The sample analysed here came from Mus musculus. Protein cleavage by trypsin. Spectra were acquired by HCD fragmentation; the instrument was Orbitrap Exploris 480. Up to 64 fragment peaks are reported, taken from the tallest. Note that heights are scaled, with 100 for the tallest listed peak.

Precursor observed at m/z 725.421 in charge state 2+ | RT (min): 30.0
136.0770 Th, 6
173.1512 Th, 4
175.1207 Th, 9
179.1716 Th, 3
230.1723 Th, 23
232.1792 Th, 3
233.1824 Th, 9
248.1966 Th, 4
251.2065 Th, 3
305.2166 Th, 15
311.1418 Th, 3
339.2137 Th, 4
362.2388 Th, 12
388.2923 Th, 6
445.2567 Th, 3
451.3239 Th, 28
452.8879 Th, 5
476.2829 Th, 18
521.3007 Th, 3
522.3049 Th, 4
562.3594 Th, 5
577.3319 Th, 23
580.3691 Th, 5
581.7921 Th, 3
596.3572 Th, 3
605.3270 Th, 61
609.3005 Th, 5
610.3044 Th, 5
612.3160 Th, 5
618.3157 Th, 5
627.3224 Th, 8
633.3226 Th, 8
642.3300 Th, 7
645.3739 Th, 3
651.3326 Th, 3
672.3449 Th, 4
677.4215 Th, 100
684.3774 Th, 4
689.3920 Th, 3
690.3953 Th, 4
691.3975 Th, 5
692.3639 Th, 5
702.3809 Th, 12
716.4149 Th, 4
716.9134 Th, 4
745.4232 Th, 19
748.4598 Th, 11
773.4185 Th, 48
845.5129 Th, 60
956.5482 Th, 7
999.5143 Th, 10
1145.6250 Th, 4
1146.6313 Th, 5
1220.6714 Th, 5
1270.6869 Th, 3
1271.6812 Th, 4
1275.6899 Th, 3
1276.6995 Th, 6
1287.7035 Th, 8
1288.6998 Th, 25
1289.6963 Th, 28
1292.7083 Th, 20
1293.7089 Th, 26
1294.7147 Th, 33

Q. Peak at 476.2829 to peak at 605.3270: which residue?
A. The interval measures 129.0441 and matches glutamate (E), residue mass 129.0426.

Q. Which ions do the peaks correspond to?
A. 677.42 y3 | 605.33 b3 | 845.51 y5 | 773.42 b5 | 451.32 y1 | 577.33 a3 | 745.42 a5 | 476.28 b2 | 305.22 intact tag | 702.38 b4 | 362.24 b1 | 748.46 y4 | 999.51 b7 | 956.55 y6-H2O | 580.37 y2 | 562.36 y2-H2O | 716.91 prec-NH3^2 | 716.41 prec-H2O^2

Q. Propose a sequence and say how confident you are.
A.
1) (tmtpro)-GNEPAPEK(tmtpro) (prob. 0.99)

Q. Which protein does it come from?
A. Stromal membrane-associated protein 2 (Smap2, Q7TN29), residues 144 to 151.

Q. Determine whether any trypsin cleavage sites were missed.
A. No.